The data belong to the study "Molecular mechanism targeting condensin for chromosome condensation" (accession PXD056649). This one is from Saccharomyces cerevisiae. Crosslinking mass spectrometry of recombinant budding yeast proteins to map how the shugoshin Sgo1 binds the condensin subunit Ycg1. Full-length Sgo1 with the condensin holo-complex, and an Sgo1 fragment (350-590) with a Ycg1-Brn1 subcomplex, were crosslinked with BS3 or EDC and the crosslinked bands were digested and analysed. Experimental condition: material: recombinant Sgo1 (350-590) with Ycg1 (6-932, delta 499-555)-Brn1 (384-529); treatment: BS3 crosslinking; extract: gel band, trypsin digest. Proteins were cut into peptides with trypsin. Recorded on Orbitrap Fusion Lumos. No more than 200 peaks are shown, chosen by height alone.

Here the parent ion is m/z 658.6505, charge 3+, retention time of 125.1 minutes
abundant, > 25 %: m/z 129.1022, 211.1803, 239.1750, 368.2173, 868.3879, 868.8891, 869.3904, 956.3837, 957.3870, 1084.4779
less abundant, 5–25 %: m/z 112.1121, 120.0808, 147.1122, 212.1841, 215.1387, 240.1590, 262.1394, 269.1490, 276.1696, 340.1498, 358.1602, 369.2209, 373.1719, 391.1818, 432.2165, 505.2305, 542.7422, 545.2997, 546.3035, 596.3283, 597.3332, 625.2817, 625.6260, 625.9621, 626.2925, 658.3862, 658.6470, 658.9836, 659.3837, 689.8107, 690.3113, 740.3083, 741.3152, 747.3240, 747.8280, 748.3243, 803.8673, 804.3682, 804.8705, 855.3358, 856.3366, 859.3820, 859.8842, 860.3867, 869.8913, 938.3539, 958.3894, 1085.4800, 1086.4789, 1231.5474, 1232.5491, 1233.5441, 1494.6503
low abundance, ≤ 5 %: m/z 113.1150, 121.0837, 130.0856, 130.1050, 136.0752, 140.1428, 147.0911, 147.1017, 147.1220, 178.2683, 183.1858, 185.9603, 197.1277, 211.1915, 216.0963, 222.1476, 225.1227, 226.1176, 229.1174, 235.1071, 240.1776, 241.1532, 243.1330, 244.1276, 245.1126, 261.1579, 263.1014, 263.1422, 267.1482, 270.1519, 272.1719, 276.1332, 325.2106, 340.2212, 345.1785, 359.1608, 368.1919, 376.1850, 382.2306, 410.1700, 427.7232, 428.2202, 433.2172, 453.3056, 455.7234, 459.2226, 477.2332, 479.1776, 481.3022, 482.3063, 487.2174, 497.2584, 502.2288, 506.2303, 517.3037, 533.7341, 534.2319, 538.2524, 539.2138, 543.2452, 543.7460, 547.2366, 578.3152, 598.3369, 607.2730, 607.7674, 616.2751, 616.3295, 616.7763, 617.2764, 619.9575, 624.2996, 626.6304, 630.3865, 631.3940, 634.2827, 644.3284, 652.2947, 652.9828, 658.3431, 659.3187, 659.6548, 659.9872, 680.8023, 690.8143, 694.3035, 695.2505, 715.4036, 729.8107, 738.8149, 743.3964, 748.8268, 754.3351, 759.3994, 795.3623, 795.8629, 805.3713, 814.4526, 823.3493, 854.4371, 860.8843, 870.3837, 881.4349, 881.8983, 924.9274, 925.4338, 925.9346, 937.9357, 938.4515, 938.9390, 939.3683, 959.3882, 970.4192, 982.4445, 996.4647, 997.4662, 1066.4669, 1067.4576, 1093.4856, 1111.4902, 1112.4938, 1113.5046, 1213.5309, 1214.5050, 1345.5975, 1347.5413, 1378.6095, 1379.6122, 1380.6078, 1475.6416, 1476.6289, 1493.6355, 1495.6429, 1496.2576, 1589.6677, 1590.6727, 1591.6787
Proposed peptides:
1. (+26)-VLEIDFFKTDDSFEDK (prob. 80%)
Measured neutral mass: 1972.930 Da
Fragment annotation: 120.0808 [Imm-F]; 121.0837 [Imm-F+i]; 129.1022 [y(1)-H2O]; 130.0856 [y(1)-NH3]; 130.1050 [y(1)-H2O+i]; 147.1122 [y(1)]; 211.1803 [a(2)]; 212.1841 [a(2)+i]; 215.1387 [internal LE-CO]; 225.1227 [internal LE-H2O]; 229.1174 [internal ID]; 235.1071 [internal SF]; 239.1750 [b(2)]; 240.1776 [b(2)+i]; 243.1330 [internal LE]; 244.1276 [y(2)-H2O]; 245.1126 [y(2)-NH3]; 262.1394 [y(2)]; 263.1014 [internal DF]; 263.1422 [y(2)+i]; 276.1696 [internal FK]; 340.1498 [internal EID-H2O]; 340.2212 [a(3)]; 345.1785 [internal KTD]; 358.1602 [internal EID]; 359.1608 [internal EID+i]; 368.2173 [b(3)]; 369.2209 [b(3)+i]; 373.1719 [y(3)-H2O]; 376.1850 [internal IDF]; 391.1818 [y(3)]; 410.1700 [internal DFF]; 453.3056 [a(4)]; 479.1776 [internal DSFE]; 481.3022 [b(4)]; 482.3063 [b(4)+i]; 505.2305 [internal EIDF]; 506.2303 [internal EIDF+i]; 533.7341 [y(9)-H2O^2]; 534.2319 [y(9)-H2O^2+i]; 538.2524 [y(4)]; 542.7422 [y(9)^2]; 543.2452 [y(9)^2+i]; 543.7460 [y(9)^2+2i]; 578.3152 [b(5)-H2O]; 596.3283 [b(5)]; 597.3332 [b(5)+i]; 598.3369 [b(5)+2i]; 607.2730 [y(5)-H2O]; 616.2751 [y(10)^2]; 616.7763 [y(10)^2+i]; 617.2764 [y(10)^2+2i]; 625.2817 [y(5)]; 658.6470 [prec^3]; 658.9836 [prec^3+i]; 659.3187 [prec^3+2i]; 659.6548 [prec^3+3i]; 680.8023 [y(11)-H2O^2]; 689.8107 [y(11)^2]; 690.3113 [y(11)^2+i]; 690.8143 [y(11)^2+2i]; 715.4036 [a(6)]; 738.8149 [y(12)-NH3^2]; 740.3083 [y(6)]; 741.3152 [y(6)+i]; 743.3964 [b(6)]; 747.3240 [y(12)^2]; 747.8280 [y(12)^2+i]; 748.3243 [y(12)^2+2i]; 748.8268 [y(12)^2+3i]; 803.8673 [y(13)^2]; 804.3682 [y(13)^2+i]; 804.8705 [y(13)^2+2i]; 805.3713 [y(13)^2+3i]; 855.3358 [y(7)]; 856.3366 [y(7)+i]; 859.3820 [y(14)-H2O^2]; 859.8842 [y(14)-H2O^2+i]; 860.3867 [y(14)-H2O^2+2i]; 860.8843 [y(14)-H2O^2+3i]; 868.3879 [y(14)^2]; 868.8891 [y(14)^2+i]; 869.3904 [y(14)^2+2i]; 869.8913 [y(14)^2+3i]; 924.9274 [y(15)^2]; 925.4338 [y(15)^2+i]; 925.9346 [y(15)^2+2i]; 956.3837 [y(8)]; 957.3870 [y(8)+i]; 958.3894 [y(8)+2i]; 959.3882 [y(8)+3i]; 1066.4669 [y(9)-H2O]; 1067.4576 [y(9)-NH3]; 1084.4779 [y(9)]; 1085.4800 [y(9)+i]; 1086.4789 [y(9)+2i]; 1213.5309 [y(10)-H2O]; 1231.5474 [y(10)]; 1232.5491 [y(10)+i]; 1233.5441 [y(10)+2i]; 1378.6095 [y(11)]; 1379.6122 [y(11)+i]; 1380.6078 [y(11)+2i]; 1475.6416 [y(12)-H2O]; 1493.6355 [y(12)]; 1494.6503 [y(12)+i]; 1495.6429 [y(12)+2i]